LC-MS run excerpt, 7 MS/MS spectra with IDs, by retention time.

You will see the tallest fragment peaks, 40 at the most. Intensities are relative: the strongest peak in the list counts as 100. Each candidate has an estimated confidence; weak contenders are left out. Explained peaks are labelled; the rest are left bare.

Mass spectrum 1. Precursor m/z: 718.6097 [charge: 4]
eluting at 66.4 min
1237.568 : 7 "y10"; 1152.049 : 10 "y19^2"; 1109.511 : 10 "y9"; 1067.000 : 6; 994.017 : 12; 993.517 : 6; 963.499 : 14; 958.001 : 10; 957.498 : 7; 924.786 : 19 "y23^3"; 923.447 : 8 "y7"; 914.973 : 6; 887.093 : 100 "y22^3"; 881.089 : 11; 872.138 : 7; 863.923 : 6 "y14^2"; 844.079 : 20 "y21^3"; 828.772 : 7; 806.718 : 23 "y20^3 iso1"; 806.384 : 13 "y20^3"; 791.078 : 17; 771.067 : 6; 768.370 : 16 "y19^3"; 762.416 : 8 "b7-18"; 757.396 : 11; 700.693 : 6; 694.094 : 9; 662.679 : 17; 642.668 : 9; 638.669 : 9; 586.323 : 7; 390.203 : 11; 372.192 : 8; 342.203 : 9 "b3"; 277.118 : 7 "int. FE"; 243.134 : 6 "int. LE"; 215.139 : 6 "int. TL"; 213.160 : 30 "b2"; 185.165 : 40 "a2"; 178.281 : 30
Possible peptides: {"VLEINPNHEVFQTLQDAFEQDKEK": 0.90}
Explained intensity: 60%

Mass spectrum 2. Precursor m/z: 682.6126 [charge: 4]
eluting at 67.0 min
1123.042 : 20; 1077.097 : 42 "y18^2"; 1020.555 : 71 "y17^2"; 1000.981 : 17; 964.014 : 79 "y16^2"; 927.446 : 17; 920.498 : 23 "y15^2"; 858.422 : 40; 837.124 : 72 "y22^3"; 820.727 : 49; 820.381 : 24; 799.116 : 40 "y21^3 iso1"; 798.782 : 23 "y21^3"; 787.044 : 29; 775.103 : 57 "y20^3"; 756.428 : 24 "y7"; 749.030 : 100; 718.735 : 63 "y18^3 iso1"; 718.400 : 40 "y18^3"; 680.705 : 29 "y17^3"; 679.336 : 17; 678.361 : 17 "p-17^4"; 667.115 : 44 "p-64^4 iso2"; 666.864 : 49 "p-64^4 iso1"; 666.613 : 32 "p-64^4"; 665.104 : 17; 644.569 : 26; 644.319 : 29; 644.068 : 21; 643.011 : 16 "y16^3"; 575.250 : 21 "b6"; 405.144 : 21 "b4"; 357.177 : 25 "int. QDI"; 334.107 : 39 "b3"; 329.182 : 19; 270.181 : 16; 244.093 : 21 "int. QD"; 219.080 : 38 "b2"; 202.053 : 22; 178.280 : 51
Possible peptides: {"AM[+15.9949]DAGIILSNTYHLWLRPGQDIVK": 0.90}
Explained intensity: 63%

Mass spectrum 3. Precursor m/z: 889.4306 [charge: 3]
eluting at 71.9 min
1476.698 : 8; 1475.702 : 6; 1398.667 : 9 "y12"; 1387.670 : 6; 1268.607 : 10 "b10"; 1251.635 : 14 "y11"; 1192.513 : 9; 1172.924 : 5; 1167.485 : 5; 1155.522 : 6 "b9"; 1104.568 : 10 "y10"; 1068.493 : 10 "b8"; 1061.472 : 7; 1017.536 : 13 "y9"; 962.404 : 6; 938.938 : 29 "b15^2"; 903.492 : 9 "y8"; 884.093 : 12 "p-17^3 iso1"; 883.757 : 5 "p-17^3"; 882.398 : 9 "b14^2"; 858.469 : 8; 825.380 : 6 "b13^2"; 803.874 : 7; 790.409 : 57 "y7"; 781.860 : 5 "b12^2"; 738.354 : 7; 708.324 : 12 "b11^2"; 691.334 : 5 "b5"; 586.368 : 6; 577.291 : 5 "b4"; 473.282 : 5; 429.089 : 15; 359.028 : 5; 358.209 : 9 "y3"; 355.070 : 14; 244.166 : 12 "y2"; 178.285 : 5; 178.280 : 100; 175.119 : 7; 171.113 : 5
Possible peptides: {"RC[+71.0371]FVNFTESLM[+15.9949]FSNLPTSFNPK": 0.90}

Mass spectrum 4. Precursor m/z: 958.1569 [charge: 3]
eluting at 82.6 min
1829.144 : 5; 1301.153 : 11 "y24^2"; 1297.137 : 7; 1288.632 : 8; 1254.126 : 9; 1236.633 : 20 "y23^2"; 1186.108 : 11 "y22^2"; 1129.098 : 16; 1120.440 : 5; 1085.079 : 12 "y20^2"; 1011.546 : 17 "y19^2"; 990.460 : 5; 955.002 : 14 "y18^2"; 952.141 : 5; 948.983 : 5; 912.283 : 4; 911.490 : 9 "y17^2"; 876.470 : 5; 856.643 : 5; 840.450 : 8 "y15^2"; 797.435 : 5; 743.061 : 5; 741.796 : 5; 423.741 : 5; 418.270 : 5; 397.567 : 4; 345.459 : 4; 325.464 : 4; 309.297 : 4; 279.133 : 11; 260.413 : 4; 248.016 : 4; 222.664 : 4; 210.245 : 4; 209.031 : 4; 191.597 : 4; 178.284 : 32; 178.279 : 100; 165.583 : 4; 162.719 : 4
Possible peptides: {"ASLETDSFLSAASFQETTRVLTDAAIK": 0.90}
Explained intensity: 26%

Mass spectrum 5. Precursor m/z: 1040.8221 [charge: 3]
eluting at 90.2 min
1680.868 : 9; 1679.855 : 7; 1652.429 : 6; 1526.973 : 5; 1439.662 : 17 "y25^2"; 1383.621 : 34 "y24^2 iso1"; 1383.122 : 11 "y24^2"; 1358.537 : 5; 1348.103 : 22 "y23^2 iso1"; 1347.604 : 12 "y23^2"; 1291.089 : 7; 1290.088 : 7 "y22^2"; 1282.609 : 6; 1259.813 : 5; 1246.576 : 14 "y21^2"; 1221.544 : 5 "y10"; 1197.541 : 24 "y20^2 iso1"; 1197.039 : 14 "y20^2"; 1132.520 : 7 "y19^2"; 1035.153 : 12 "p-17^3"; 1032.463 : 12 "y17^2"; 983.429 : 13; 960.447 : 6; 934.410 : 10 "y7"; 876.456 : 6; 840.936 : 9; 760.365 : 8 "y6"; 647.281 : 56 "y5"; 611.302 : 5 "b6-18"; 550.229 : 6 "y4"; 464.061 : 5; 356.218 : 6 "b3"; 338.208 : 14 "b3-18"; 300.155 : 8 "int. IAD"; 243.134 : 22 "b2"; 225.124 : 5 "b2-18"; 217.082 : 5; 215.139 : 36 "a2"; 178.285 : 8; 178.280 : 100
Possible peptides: {"EIIADSVETVVSAHWFDGMVC[+71.0371]IPNC[+71.0371]DK": 0.90}

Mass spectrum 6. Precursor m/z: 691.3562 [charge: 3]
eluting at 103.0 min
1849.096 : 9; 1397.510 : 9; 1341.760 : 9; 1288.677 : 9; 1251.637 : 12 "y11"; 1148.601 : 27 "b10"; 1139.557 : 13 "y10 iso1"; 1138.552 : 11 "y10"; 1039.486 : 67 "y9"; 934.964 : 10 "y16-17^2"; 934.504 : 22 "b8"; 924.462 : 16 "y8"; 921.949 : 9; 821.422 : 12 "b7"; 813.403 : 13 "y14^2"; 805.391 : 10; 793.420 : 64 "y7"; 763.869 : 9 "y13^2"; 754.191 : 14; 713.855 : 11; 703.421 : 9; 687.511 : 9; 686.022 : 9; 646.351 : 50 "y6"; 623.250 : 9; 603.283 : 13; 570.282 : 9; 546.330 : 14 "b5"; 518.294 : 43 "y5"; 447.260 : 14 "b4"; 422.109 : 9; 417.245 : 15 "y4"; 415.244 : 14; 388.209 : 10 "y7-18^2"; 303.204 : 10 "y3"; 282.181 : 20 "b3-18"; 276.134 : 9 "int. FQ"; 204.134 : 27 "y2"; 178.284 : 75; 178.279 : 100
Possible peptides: {"VSLFVTC[+71.0371]LVDMFQTNVGK": 0.90}

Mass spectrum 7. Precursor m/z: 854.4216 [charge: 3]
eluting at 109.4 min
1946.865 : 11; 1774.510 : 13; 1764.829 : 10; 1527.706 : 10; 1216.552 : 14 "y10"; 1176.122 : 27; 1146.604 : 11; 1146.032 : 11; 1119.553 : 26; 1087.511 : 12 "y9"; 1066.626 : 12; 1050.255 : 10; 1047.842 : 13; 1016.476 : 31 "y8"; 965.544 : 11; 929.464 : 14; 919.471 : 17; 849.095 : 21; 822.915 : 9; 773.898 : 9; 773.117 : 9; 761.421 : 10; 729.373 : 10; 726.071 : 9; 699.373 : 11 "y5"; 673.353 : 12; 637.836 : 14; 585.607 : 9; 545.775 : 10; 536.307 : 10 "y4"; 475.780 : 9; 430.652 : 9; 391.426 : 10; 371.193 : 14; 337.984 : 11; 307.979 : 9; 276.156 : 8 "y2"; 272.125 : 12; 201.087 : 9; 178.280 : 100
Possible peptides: {"NELQISYIEALAEAGEMYFLEK": 0.90}
Explained intensity: 15%

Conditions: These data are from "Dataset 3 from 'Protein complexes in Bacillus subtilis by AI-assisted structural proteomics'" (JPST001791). Organism(s): Bacillus subtilis subsp. subtilis str. 168. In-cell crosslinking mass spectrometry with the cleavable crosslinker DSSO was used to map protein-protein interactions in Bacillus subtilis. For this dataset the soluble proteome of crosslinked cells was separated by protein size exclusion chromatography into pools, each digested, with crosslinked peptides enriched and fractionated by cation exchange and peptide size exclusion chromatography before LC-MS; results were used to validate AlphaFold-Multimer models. Conditions of this sample: strain: 168; material: cells, soluble proteome; treatment: in-cell crosslinking with DSSO; extract: crosslinked peptides enriched by cation exchange and size exclusion chromatography. The sample was digested using trypsin. The instrument used was Orbitrap Fusion Lumos.